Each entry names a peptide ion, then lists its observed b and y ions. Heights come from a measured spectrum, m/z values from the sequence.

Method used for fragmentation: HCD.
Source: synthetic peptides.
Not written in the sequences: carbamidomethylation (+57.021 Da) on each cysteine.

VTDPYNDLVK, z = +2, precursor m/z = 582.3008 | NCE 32
147.113 10 y1
201.123 31 b2
246.181 5 y2
316.150 6 b3
359.265 7 y3
424.729 55 y7++
474.292 6 y4
482.243 6 y8++
588.335 15 y5
690.309 3 b6
751.398 18 y6
848.451 100 y7
918.420 2 b8
963.478 39 y8
1064.526 16 y9

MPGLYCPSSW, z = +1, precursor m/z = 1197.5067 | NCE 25
292.129 5 y2
379.161 3 y3
399.206 8 b4
476.214 56 y4
562.269 26 b5
636.245 68 y5
722.300 100 b6
799.308 15 y6
819.353 7 b7
906.385 14 b8
969.413 14 y8
993.417 30 b9
1066.466 34 y9

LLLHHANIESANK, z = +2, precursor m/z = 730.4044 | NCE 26
147.113 25 y1
227.175 41 b2
261.156 48 y2
419.225 35 y4
477.318 52 b4
492.249 32 y9++
521.296 34 b9++
560.778 100 y10++
614.377 55 b5
617.320 83 y11++
657.352 30 b12++
685.414 39 b6
775.394 25 y7
846.432 55 y8
983.490 90 y9
1041.584 43 b9
1120.549 28 y10
1199.653 35 b11

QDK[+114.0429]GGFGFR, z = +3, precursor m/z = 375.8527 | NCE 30
161.597 2 y2++
175.119 18 y1
190.108 2 y3++
244.093 4 b2
263.642 6 y4++
322.187 14 y2
379.209 100 y3
486.231 1 b3
526.277 16 y4
583.299 11 y5
640.320 25 y6

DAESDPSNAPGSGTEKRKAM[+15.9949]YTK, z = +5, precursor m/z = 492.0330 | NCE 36
147.113 7 y1
187.071 29 b2
248.160 5 y2
316.114 15 b3
347.867 2 y8+++
403.146 4 b4
411.224 2 y3
443.571 2 y11+++
472.582 6 y12+++
491.589 15 y13+++
518.173 15 b5
521.297 10 y8++
523.940 100 y14+++
547.619 5 y15+++
585.819 2 y9++
615.226 2 b6
629.296 1 y5
636.342 2 y10++
646.995 1 y18+++
664.853 9 y11++
702.258 3 b7
708.369 11 y12++
736.880 38 y13++
785.406 24 y14++
816.301 4 b8
820.925 1 y15++

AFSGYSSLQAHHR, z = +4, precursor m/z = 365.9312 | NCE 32
156.593 1 y2++
175.119 63 y1
219.113 30 b2
225.122 18 y3++
260.641 8 y4++
306.145 6 b3
312.178 65 y2
324.670 16 y5++
363.166 7 b4
381.212 26 y6++
424.728 30 y7++
449.237 53 y3
468.244 22 y8++
520.274 100 y4
526.230 3 b5
549.776 1 y9++
578.286 2 y10++
648.332 70 y5
761.417 16 y6
848.449 7 y7
935.481 5 y8

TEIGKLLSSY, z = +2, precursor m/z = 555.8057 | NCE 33
182.081 44 y1
231.098 100 b2
269.113 23 y2
344.182 4 b3
356.145 6 y3
440.761 2 y8++
469.229 2 y4
529.298 2 b5
582.313 3 y5
642.382 8 b6
710.408 5 y6
755.466 8 b7
767.430 46 y7
842.498 3 b8
880.514 55 y8
929.530 3 b9
1009.556 2 y9

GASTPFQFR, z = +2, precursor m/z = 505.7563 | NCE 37
129.066 17 b2
175.119 15 y1
216.098 5 b3
322.187 10 y2
347.687 21 y5++
450.246 14 y3
597.314 30 y4
694.367 100 y5
795.415 6 y6
882.447 13 y7

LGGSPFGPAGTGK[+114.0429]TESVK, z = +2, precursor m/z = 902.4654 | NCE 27
147.113 3 y1
171.113 2 b2
228.134 2 b3
246.181 2 y2
315.166 7 b4
333.213 6 y3
412.219 3 b5
462.256 2 y4
559.287 9 b6
563.304 5 y5
594.815 5 y11++
616.309 8 b7
623.325 12 y12++
696.859 3 y13++
713.362 1 b8
745.386 100 y14++
784.399 5 b9
788.902 11 y15++
805.441 2 y6
817.413 7 y16++
841.420 1 b10
845.923 9 y17++
862.463 10 y7
942.468 2 b11
963.511 5 y8
1020.532 18 y9
1091.569 4 y10
1188.622 39 y11
1241.627 2 b13
1245.643 36 y12
1342.675 2 b14
1392.712 9 y13
1471.718 2 b15
1489.765 11 y14

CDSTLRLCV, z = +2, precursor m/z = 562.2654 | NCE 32
118.086 12 y1
276.065 42 b2
278.117 15 y2
363.097 12 b3
367.169 9 b6++
547.302 22 y4
660.386 39 y5
733.330 19 b6
761.434 38 y6
848.466 100 y7
963.493 45 y8

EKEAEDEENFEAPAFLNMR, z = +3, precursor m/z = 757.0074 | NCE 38
175.119 26 y1
258.145 10 b2
306.159 4 y2
387.187 8 b3
420.202 8 y3
424.726 11 y7++
533.286 18 y4
587.267 3 b5
598.300 2 y10++
680.355 43 y5
702.294 6 b6
751.392 41 y6
848.445 100 y7
919.482 30 y8
960.379 3 b8
1048.524 14 y9
1074.422 13 b9

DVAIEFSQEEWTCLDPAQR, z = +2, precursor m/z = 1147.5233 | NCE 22
175.119 8 y1
471.267 100 y4
528.266 11 b5
586.294 45 y5
675.335 12 b6
859.409 45 y7
948.415 11 y15++
960.457 49 y8
1004.957 9 y16++
1019.468 25 b9
1146.536 30 y9
1148.511 24 b10
1275.579 25 y10
1334.590 10 b11
1404.621 13 y11
1435.638 21 b12
1619.712 23 y13
1766.780 7 y14

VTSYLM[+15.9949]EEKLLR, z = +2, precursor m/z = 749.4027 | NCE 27
175.119 38 y1
201.123 22 b2
288.203 17 y2
451.219 12 b4
524.297 23 y8++
529.382 12 y4
564.303 13 b5
605.829 16 y9++
649.345 100 y10++
658.425 21 y5
699.869 52 y11++
787.467 34 y6
934.503 60 y7
1047.587 39 y8
1210.650 22 y9
1297.682 37 y10